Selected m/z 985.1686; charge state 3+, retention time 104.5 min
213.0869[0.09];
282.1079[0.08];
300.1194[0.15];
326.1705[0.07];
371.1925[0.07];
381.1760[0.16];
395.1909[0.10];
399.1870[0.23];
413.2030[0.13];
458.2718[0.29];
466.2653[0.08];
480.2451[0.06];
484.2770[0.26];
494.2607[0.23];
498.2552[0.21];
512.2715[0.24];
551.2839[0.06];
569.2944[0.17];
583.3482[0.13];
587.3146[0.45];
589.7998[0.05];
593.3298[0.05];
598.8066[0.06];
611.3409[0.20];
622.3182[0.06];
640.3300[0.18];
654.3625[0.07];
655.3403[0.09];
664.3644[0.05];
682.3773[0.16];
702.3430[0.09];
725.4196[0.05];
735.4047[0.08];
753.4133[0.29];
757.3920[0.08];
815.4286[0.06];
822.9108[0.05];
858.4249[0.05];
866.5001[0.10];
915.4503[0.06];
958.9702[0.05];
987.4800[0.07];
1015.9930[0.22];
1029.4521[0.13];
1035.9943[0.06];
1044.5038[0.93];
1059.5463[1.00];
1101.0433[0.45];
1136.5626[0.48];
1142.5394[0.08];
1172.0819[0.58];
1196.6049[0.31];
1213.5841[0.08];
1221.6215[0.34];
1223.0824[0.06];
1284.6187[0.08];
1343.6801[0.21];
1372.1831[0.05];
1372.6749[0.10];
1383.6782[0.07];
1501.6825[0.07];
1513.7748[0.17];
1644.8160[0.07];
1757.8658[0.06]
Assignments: int. PD at 213.0869; int. PDS-H2O at 282.1079; int. PDS at 300.1194; b_3 at 326.1705; b_4-H2O at 395.1909; int. PDSV at 399.1870; b_4 at 413.2030; y_4 at 458.2718; a_5 at 484.2770; b_5-H2O at 494.2607; int. PDSVV at 498.2552; b_5 at 512.2715; int. PDSVVA at 569.2944; a_6 at 583.3482; y_5 at 587.3146; y_10-H2O^2 at 589.7998; b_6-H2O at 593.3298; y_10^2 at 598.8066; b_6 at 611.3409; b_7-H2O at 664.3644; b_7 at 682.3773; y_6 at 702.3430; a_8 at 725.4196; b_8-H2O at 735.4047; b_8 at 753.4133; y_13^2 at 757.3920; y_7 at 815.4286; y_14^2 at 822.9108; y_15^2 at 858.4249; b_9 at 866.5001; y_16^2 at 915.4503; y_17^2 at 958.9702; y_18^2 at 987.4800; y_19^2 at 1015.9930; y_20-NH3^2 at 1035.9943; y_20^2 at 1044.5038; y_9 at 1059.5463; y_21^2 at 1101.0433; y_22^2 at 1136.5626; y_23^2 at 1172.0819; y_10 at 1196.6049; y_24^2 at 1221.6215; y_11 at 1343.6801; y_27^2 at 1372.1831; y_27^2 iso1 at 1372.6749; y_13 at 1513.7748; y_14 at 1644.8160
Ranking:
1. LPDSVVAAIGGGSNAMGLFHPFLDEPSVR | confident, 99%
Modified residues: none
Molecular formula: C132H205N35O40S
Calculated monoisotopic mass: 2952.4804 Da
Precursor mass error: +1.2 ppm
Matched intensity: 87%
Backbone bonds with an ion: 22 of 28
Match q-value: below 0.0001
Taxon: Paracoccus denitrificans
Neutral mass: 2952.484 Da

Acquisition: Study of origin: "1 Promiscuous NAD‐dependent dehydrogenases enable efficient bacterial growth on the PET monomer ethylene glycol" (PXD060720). Source species: Paracoccus denitrificans SD1. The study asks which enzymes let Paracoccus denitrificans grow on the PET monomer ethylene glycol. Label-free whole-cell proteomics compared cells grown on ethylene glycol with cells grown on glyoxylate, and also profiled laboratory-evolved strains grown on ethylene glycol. The sample: material: cells. The digesting enzyme was trypsin. The instrument in this experiment was Orbitrap Exploris 480; ions were fragmented by HCD.